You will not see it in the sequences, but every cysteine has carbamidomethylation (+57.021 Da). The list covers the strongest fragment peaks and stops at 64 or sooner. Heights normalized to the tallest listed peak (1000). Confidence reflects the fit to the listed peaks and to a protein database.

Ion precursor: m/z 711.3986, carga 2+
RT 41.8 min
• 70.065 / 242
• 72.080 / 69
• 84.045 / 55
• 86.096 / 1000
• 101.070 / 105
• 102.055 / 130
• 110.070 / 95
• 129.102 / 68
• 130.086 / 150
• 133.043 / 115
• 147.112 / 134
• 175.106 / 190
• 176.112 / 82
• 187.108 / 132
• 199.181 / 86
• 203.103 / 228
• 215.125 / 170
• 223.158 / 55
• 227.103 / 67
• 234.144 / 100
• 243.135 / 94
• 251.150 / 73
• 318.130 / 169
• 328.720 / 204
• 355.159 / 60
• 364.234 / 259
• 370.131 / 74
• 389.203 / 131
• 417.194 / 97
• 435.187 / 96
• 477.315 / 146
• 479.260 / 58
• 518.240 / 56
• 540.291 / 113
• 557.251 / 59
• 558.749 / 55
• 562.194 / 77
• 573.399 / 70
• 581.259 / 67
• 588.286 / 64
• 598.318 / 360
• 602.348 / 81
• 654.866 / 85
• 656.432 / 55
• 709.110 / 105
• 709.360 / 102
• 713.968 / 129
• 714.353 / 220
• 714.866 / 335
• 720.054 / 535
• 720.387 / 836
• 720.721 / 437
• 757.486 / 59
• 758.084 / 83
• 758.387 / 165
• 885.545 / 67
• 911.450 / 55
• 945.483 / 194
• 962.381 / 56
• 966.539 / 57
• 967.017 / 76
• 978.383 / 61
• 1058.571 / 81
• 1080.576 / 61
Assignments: 147.11 y1 +K, 234.14 y2 +S, 602.35 y6, 945.48 y9 +DID, 1058.57 y10 +I, 598.32 y11²⁺ +H, 654.87 y12²⁺ +I, 364.23 b3 +IIH, 477.32 b4 +I, 129.10 y1-H2O, 130.09 y1-NH3, 199.18 a2, 479.26 int(IHID), 70.07 immonium P, 86.10 immonium L/I, 110.07 immonium H
Candidate peptides:
1. IIHIDIDPASISK | near certain, 99%
PTMs: none; Precursor mass error: -7.0 ppm; Cleavages seen: 7 of 12; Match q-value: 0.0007; Order taken from the database: D5-D7, P8-I11

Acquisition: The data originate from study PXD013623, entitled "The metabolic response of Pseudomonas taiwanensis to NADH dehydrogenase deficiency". Organism: Pseudomonas taiwanensis. Sample conditions: strain: VLB120; material: cells. Enzyme: trypsin. Tandem mass spectra were obtained on 6550 iFunnel Q-TOF LC/MS.